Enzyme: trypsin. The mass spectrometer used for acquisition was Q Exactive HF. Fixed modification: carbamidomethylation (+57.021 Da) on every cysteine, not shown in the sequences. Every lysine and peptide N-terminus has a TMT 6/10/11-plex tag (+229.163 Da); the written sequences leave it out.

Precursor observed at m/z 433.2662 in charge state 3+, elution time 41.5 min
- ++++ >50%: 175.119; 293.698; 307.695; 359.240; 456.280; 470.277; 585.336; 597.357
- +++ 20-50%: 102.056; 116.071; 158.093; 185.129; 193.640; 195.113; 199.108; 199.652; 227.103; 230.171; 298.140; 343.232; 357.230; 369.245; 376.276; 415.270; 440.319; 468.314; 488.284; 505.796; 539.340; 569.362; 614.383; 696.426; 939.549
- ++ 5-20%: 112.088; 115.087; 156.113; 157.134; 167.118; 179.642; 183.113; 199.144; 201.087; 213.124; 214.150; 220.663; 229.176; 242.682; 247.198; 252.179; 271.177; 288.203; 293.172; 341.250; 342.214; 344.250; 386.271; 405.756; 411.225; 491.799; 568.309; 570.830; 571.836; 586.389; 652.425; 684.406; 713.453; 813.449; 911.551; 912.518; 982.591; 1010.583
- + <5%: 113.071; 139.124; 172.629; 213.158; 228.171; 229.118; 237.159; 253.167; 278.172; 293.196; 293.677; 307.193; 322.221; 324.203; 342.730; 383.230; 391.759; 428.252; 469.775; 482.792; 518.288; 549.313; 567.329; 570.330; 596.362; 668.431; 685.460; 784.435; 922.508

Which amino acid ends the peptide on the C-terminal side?
That is arginine (R).

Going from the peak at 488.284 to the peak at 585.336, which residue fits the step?
The gap amounts to 97.052; the matching residue is proline (P) at residue mass 97.053.

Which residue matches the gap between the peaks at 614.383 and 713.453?
The separation is 99.070, consistent with valine (V) at residue mass 99.068.

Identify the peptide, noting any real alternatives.
RVEVPEALR, 0.99

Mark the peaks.
immonium E 102.056, immonium R-NH3 112.088, AL-CO internal 157.134, y1-NH3 158.093, y1 175.119, AL internal 185.129, b1++ 193.640, PE-CO internal 199.108, EA internal 201.087, PE internal 227.103, VE internal 229.118, whole tag 230.171, y2-NH3 271.177, y2 288.203, y5++ 293.172, PEA internal 298.140, b3++ 307.695, y3-NH3 342.214, b4++ 357.230, y3 359.240, b1 386.271, b5++ 405.756, PEAL internal 411.225, b2-NH3 468.314, b6++ 470.277, y4 488.284, b7++ 505.796, y5-H2O 567.329, y5-NH3 568.309, y5 585.336, a3 586.389, b3-NH3 597.357, b3 614.383, y6 684.406, a4 685.460, b4-NH3 696.426, b4 713.453, y7 813.449, a6 911.551, y8 912.518, b6 939.549, a7 982.591, b7 1010.583

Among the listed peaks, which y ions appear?
y1, y2, y3, y4, y5, y6, y7 and y8.